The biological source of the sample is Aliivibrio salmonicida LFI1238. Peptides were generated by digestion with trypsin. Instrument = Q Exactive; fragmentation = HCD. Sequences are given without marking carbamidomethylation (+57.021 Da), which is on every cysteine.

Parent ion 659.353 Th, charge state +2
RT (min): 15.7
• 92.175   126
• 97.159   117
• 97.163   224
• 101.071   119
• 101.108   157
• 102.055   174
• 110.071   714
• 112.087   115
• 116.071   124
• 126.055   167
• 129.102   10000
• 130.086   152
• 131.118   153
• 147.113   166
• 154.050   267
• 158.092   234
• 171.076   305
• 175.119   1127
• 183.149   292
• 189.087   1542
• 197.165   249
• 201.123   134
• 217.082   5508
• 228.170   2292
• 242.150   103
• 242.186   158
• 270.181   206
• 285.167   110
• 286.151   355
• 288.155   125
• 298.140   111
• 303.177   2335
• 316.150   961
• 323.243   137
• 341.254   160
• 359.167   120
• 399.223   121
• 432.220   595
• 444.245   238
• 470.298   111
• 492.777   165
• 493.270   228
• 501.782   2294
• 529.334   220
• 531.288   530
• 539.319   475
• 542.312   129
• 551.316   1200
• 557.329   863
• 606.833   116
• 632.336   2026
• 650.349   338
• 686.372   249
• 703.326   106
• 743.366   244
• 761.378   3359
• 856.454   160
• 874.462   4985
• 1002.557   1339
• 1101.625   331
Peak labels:
mz,ion
175.12,y1 +R
303.18,y2 +Q
432.22,y3 +E
531.29,y4 +V
632.34,y5 +T
761.38,y6 +E
874.46,y7 +L
1002.56,y8 +K
501.78,y8(2+)
1101.63,y9 +V
551.32,y9(2+)
217.08,b2 +SE
316.15,b3 +V
444.25,b4 +K
557.33,b5 +L
686.37,b6 +E
158.09,y1-NH3
285.17,y2-H2O
286.15,y2-NH3
743.37,y6-H2O
856.45,y7-H2O
492.78,y8-H2O(2+)
493.27,y8-NH3(2+)
542.31,y9-H2O(2+)
606.83,y10-H2O(2+)
298.14,b3-H2O
539.32,b5-H2O
189.09,a2
288.16,a3
529.33,a5
650.35,p-H2O(2+)
201.12,int TV
228.17,int VK
242.19,int KL
341.25,int VKL
470.30,int EVKL
101.07,imm Q
101.11,imm K
102.06,imm E
112.09,imm R-NH3
First choice: SEVKLETVEQR
Confidence in the match: 0.99
Modifications: none
Molecular formula: C55H96N16O21
Explained intensity: 72%
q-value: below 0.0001
Protein match: Peptidyl-prolyl cis-trans isomerase (fklB, B6ELM8)
Protein positions: 2-12
Organism: Aliivibrio salmonicida
Observed mass: 1316.691 Da
Order not shown by the fragments: S1-E2